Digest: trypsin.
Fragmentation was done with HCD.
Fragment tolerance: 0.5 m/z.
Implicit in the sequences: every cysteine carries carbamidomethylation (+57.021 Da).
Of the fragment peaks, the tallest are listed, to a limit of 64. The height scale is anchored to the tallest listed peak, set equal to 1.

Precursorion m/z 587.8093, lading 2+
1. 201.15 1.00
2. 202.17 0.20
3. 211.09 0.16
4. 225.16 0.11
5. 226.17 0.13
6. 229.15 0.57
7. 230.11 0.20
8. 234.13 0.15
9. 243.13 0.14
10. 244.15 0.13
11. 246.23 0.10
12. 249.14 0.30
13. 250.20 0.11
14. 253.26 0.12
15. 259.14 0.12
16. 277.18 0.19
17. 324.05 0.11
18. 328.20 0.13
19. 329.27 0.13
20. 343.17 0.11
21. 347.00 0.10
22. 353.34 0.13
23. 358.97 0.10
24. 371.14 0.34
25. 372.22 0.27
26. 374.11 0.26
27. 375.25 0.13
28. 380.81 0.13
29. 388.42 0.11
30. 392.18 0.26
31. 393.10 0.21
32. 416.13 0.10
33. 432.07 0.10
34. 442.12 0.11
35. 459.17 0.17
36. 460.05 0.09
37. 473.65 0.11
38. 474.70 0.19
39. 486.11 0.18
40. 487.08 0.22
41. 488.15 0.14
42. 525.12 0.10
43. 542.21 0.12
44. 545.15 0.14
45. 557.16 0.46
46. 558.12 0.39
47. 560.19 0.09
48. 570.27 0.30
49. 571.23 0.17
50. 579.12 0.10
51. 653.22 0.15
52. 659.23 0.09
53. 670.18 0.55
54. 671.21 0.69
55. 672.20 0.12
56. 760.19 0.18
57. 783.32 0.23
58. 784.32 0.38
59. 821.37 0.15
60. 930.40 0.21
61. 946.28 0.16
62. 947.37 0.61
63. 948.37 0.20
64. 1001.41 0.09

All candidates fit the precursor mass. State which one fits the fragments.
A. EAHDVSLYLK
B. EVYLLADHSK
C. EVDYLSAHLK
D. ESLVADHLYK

Answer: B

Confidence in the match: firm
Assignments: 234.13 (y2 +SK), 371.14 (y3 +H), 486.11 (y4 +D), 557.16 (y5 +A), 670.18 (y6 +L), 783.32 (y7 +L), 946.28 (y8 +Y), 473.65 (y8²⁺), 229.15 (b2 +EV), 653.22 (y6-NH3), 211.09 (b2-H2O), 374.11 (b3-H2O), 487.08 (b4-H2O), 671.21 (b6-H2O), 201.15 (a2), 392.18 (b3 or y7²⁺), 672.20 (b6-H2O isotope)